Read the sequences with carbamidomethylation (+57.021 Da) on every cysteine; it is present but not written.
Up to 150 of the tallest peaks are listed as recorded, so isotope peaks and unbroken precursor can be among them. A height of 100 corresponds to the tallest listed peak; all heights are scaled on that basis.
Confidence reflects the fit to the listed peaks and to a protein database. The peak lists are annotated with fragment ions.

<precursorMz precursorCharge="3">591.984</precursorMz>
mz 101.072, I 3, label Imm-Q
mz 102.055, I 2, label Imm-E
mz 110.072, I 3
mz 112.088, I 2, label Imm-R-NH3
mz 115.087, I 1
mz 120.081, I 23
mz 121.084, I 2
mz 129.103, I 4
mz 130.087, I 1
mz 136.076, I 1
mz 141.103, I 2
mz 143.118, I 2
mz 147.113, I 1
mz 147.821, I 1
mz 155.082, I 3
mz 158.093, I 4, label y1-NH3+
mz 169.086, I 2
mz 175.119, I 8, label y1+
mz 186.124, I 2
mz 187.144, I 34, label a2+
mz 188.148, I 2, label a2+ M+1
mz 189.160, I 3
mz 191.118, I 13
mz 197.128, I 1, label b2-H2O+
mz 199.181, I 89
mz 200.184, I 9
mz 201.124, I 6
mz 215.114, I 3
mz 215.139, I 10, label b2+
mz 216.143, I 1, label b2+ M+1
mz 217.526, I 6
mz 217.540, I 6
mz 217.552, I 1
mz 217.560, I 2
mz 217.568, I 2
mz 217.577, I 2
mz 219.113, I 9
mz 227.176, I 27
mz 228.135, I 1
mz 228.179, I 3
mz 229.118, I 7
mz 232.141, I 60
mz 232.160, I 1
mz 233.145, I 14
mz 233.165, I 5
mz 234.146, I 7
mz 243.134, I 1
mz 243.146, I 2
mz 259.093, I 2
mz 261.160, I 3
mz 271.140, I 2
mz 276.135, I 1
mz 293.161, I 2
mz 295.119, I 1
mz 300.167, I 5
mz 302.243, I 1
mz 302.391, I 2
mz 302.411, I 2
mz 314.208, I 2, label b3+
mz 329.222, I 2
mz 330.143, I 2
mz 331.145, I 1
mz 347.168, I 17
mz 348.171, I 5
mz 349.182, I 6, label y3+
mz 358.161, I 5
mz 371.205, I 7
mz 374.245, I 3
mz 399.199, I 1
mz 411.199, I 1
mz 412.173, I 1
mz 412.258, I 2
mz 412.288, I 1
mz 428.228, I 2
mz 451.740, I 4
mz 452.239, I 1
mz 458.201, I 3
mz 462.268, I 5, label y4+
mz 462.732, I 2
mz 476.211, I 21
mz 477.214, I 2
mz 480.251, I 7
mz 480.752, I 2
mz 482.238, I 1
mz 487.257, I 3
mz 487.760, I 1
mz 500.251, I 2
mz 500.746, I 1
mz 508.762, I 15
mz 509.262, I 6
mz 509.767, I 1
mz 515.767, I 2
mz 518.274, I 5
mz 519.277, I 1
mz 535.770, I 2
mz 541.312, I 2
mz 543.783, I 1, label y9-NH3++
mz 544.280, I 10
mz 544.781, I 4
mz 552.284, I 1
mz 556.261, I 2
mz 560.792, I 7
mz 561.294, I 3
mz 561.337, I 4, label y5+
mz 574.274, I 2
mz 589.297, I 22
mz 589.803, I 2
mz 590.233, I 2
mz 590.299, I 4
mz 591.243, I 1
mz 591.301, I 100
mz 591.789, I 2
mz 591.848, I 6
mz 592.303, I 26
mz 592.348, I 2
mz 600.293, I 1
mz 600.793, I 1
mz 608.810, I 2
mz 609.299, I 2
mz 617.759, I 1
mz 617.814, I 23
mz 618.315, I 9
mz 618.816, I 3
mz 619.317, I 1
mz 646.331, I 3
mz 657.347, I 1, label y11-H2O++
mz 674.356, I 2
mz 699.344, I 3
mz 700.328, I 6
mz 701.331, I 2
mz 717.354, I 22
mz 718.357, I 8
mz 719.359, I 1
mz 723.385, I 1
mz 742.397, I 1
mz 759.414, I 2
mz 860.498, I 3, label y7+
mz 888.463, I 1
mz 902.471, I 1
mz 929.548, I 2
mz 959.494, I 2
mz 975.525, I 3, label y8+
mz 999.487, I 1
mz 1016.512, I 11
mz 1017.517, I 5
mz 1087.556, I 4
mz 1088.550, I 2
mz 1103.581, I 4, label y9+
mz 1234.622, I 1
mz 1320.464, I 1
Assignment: TIVEEVQDGK[GG]VISSR
Match confidence: 90%
Other candidates: none found
Chemical formula: C74H128N22O28 | Matched intensity: 11% | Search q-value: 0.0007 | Protein's organism: Homo sapiens | Order taken from the database: T1-I2, E4-V6, G9-K10

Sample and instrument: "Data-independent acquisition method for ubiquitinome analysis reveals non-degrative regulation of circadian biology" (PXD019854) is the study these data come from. Species of origin: Homo sapiens. Conditions of this sample: strain: U2OS; material: cells; treatment: MG132 (proteasome inhibitor); dose: 10 µM; time: 4 h; medium: DMEM with 10% fetal bovine serum; extract: diGly (K-ε-GG) antibody enrichment; fraction: pool P2. Proteins were cut into peptides with trypsin. Instrument: Q Exactive (fragmentation by HCD).